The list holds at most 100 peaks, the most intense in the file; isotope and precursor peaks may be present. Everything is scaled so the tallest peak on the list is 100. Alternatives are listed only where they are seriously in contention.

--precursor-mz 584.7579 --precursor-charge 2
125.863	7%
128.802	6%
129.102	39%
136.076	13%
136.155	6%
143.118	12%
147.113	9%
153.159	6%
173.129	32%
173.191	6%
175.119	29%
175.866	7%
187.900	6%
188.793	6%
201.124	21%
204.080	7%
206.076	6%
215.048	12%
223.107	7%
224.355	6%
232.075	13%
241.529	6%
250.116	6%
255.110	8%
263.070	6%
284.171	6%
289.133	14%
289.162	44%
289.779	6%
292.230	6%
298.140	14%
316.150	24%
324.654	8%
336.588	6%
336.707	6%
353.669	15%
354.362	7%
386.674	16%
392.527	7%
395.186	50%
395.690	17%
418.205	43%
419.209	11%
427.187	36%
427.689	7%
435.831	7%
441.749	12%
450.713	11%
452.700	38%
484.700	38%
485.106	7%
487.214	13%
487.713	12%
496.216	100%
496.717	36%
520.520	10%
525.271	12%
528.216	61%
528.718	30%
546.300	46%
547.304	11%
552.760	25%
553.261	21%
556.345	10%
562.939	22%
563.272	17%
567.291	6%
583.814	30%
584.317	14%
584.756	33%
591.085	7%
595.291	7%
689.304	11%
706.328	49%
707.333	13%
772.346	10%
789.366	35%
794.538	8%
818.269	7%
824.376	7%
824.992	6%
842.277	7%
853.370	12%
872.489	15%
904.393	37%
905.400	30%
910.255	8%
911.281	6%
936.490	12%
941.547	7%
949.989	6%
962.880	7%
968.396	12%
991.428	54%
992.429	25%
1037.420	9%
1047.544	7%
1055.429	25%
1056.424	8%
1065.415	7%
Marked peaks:
  175.119 y1 +R
  289.162 y2 +N
  418.205 y3 +E
  546.300 y4 +K
  706.328 y5 +C[+57.0215]
  353.669 y5²⁺
  853.370 y6 +M[+15.9949]
  427.187 y6²⁺
  968.396 y7 +D
  484.700 y7²⁺
  1055.429 y8 +S
  528.216 y8²⁺
  201.124 b2 +IS
  316.150 b3 +D
  689.304 y5-NH3
  789.366 y6-CH4SO
  395.186 y6-CH4SO²⁺
  904.393 y7-CH4SO
  452.700 y7-CH4SO²⁺
  991.428 y8-CH4SO
  1037.420 y8-H2O
  496.216 y8-CH4SO²⁺
  298.140 b3-H2O
  173.129 a2
  552.760 precursor-CH4SO²⁺
  584.756 precursor²⁺
  395.690 y6-CH4SO²⁺ isotope
  419.209 y3 isotope
  427.689 y6²⁺ isotope
  496.717 y8-CH4SO²⁺ isotope
  528.718 y8²⁺ isotope
  547.304 y4 isotope
  553.261 precursor-CH4SO²⁺ isotope
  707.333 y5 isotope
  905.400 y7-CH4SO isotope
  992.429 y8-CH4SO isotope
  1056.424 y8 isotope
First choice: ISDM[+15.9949]C[+57.0215]KENR
Confidence in the match: confident, 99%
Calculated monoisotopic mass: 1167.5012 Da
Precursor error: +0.0 ppm
Backbone bonds with an ion: 8 of 8
Order not shown by the fragments: none

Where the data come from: Taxonomy: Homo sapiens. Sample conditions: clinical group: histologically normal; time: fetal; material: ovary; extract: basic reversed-phase peptide fractionation; method: basic reversed-phase fractionation, LTQ Orbitrap Elite; fraction: 23. Digest: trypsin. Fragmentation type: HCD.